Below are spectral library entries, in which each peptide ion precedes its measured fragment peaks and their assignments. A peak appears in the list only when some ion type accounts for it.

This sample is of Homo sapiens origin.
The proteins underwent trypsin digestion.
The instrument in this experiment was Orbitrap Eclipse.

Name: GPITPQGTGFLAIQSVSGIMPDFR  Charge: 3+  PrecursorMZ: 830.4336
922.445=100.0 [y8]
1140.610=53.0 [b12]
835.413=49.8 [y7]
1108.544=43.5 [y10]
120.080=36.3 [imm F]
261.158=36.1 [int FL]
534.266=31.1 [y4]
322.187=29.9 [y2]
1021.509=25.1 [y9]
956.481=24.6 [b10]
1253.673=24.3 [b13]
665.312=23.8 [y5]
233.165=20.2 [int FL-CO]
1069.578=18.1 [b11]
369.214=14.3 [b4]
778.390=11.7 [y6]
341.221=9.8 [a4]
155.082=9.1 [b2]
268.165=8.8 [b3]
Posterior probability: 0.99

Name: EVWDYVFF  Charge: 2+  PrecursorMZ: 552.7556
120.080=100.0 [imm F]
166.086=58.3 [y1]
313.155=30.7 [y2]
512.214=22.4 [b4-H2O]
302.113=15.8 [int WD]
530.226=15.7 [b4]
159.091=11.8 [imm W]
465.176=11.7 [int WDY]
693.289=11.6 [b5]
201.123=8.2 [a2]
229.118=8.0 [b2]
665.296=6.6 [a5]
675.275=6.2 [b5-H2O]
378.165=6.1 [int DYV]
792.357=5.5 [b6]
136.075=5.5 [imm Y]
564.246=4.3 [int VWDY]
263.139=3.9 [int YV]
401.185=3.7 [int VWD]
211.108=3.7 [b2-H2O]
247.144=3.6 [int VF]
279.098=3.5 [int DY]
251.103=3.3 [int DY-CO]
235.145=2.4 [int YV-CO]
Posterior probability: 0.98

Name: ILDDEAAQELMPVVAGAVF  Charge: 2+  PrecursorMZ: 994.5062
1229.574=100.0 [b11]
1098.525=64.1 [b10]
985.450=55.2 [b9]
296.196=40.5 [int PVV]
228.134=27.3 [int VAG]
759.436=26.2 [y8]
424.253=25.3 [int PVVAG]
495.295=24.3 [int PVVAGA]
265.157=22.1 [y2]
299.171=21.1 [int VAGA]
856.405=20.2 [b8]
367.234=20.1 [int PVVA]
1425.690=18.1 [b13]
120.080=15.7 [imm F]
1211.558=15.5 [b11-H2O]
227.175=14.8 [b2]
1081.517=13.0 [b10-NH3]
200.102=11.7 [int AGA]
728.351=11.6 [b7]
166.086=10.8 [y1]
Posterior probability: 0.99

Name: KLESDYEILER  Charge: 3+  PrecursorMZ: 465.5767
136.075=100.0 [imm Y]
417.246=80.8 [y3]
530.330=78.3 [y4]
175.119=62.3 [y1]
573.289=42.0 [b5]
865.398=32.3 [b7]
304.162=26.5 [y2]
736.353=25.2 [b6]
659.373=23.8 [y5]
Posterior probability: 0.99